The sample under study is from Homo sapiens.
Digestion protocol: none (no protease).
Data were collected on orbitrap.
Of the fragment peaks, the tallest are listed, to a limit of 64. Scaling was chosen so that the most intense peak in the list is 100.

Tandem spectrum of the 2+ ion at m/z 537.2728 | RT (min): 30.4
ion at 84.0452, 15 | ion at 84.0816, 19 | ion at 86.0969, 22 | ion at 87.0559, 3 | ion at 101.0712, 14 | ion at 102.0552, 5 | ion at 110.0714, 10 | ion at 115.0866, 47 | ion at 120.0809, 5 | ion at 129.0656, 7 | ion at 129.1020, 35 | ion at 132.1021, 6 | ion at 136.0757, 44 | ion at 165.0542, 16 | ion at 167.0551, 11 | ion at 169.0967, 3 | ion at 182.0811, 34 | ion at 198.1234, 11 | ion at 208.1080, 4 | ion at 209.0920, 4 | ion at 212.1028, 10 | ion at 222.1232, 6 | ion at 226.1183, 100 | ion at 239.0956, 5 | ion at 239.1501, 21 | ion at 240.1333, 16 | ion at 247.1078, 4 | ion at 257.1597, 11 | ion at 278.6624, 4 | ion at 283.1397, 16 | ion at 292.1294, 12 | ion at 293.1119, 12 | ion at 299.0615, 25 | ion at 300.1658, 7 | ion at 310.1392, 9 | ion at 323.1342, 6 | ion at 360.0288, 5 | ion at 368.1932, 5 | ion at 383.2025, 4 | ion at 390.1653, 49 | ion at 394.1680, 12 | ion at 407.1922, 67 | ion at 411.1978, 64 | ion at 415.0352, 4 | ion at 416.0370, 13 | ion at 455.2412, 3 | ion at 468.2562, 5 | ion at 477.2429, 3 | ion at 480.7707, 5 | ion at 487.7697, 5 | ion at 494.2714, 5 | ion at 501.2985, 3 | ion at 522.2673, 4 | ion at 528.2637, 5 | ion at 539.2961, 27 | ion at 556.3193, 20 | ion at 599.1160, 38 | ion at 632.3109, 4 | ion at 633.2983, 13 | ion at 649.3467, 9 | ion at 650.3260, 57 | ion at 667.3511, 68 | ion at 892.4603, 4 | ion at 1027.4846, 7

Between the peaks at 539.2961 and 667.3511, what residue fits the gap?
Subtraction gives 128.0550, which matches the residue mass of glutamine (Q) (128.0586).

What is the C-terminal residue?
Tyrosine, Y.

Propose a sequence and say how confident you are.
KQPNAQPQY (confidence 99%)

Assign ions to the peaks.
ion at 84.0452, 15 [imm Q-NH3] | ion at 84.0816, 19 [imm K-NH3] | ion at 86.0969, 22 [none] | ion at 87.0559, 3 [imm N] | ion at 101.0712, 14 [imm Q] | ion at 102.0552, 5 [none] | ion at 110.0714, 10 [none] | ion at 115.0866, 47 [none] | ion at 120.0809, 5 [none] | ion at 129.0656, 7 [none] | ion at 129.1020, 35 [none] | ion at 132.1021, 6 [none] | ion at 136.0757, 44 [imm Y] | ion at 165.0542, 16 [none] | ion at 167.0551, 11 [none] | ion at 169.0967, 3 [none] | ion at 182.0811, 34 [y1] | ion at 198.1234, 11 [none] | ion at 208.1080, 4 [none] | ion at 209.0920, 4 [none] | ion at 212.1028, 10 [internal PN] | ion at 222.1232, 6 [none] | ion at 226.1183, 100 [b4-NH3 2+] | ion at 239.0956, 5 [none] | ion at 239.1501, 21 [b2-H2O] | ion at 240.1333, 16 [b2-NH3] | ion at 247.1078, 4 [none] | ion at 257.1597, 11 [b2] | ion at 278.6624, 4 [none] | ion at 283.1397, 16 [internal PNA] | ion at 292.1294, 12 [y2-H2O] | ion at 293.1119, 12 [y2-NH3] | ion at 299.0615, 25 [none] | ion at 300.1658, 7 [none] | ion at 310.1392, 9 [y2] | ion at 323.1342, 6 [none] | ion at 360.0288, 5 [none] | ion at 368.1932, 5 [none] | ion at 383.2025, 4 [none] | ion at 390.1653, 49 [y3-NH3] | ion at 394.1680, 12 [none] | ion at 407.1922, 67 [y3] | ion at 411.1978, 64 [internal QPNA] | ion at 415.0352, 4 [none] | ion at 416.0370, 13 [none] | ion at 455.2412, 3 [none] | ion at 468.2562, 5 [b4] | ion at 477.2429, 3 [none] | ion at 480.7707, 5 [none] | ion at 487.7697, 5 [none] | ion at 494.2714, 5 [none] | ion at 501.2985, 3 [none] | ion at 522.2673, 4 [b5-NH3] | ion at 528.2637, 5 [prec-H2O 2+] | ion at 539.2961, 27 [b5] | ion at 556.3193, 20 [none] | ion at 599.1160, 38 [none] | ion at 632.3109, 4 [none] | ion at 633.2983, 13 [none] | ion at 649.3467, 9 [b6-H2O] | ion at 650.3260, 57 [b6-NH3] | ion at 667.3511, 68 [b6] | ion at 892.4603, 4 [b8] | ion at 1027.4846, 7 [none]

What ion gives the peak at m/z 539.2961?
The peak at m/z 539.2961 comes from b5, that is, the first 5 residues (KQPNA), charge 1+.

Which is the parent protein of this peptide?
Cytoplasmic FMR1-interacting protein 1 (CYFIP1, Q7L576), residues 879 to 887.